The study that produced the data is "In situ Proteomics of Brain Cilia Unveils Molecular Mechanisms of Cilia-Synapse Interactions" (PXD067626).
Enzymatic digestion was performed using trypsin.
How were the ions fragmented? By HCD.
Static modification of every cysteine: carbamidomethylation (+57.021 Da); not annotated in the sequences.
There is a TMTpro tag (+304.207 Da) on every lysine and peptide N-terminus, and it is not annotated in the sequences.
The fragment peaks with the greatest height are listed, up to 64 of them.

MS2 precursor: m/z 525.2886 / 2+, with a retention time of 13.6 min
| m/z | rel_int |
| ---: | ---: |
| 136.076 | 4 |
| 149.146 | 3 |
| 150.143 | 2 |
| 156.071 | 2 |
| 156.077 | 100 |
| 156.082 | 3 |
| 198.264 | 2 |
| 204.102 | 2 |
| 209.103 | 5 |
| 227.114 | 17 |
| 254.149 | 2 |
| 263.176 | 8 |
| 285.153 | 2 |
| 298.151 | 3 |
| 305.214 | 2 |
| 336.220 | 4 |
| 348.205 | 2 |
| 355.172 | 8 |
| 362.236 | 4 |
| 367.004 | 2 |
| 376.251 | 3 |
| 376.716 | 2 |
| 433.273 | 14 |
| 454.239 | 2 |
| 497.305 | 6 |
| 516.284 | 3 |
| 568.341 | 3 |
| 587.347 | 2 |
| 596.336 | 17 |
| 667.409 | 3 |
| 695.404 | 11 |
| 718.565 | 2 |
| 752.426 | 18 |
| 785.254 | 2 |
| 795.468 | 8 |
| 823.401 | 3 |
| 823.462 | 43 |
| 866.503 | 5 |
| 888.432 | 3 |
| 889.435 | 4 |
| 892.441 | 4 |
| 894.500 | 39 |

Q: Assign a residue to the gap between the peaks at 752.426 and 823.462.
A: Gap: 71.036 | Match: alanine (A) | Residue mass: 71.037

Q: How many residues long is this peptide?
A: Its length is 7 residues.

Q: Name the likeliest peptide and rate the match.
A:
#1 QYVGAAH [99%]

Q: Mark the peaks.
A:
mz,ion
136.076,imm(Y)
156.077,y1
209.103,y2-H2O
227.114,y2
298.151,y3
305.214,cleaved tag
355.172,y4
433.273,b1
454.239,y5
516.284,parent-H2O²⁺
568.341,a2
596.336,b2
667.409,a3
695.404,b3
752.426,b4
795.468,a5
823.462,b5
866.503,a6
894.500,b6

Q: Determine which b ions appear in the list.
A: b1, b2, b3, b4, b5 and b6.

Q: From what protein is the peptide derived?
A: LanC-like protein 2 (Lancl2, Q9JJK2), residues 258 to 264.

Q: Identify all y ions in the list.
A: y1, y2, y3, y4 and y5.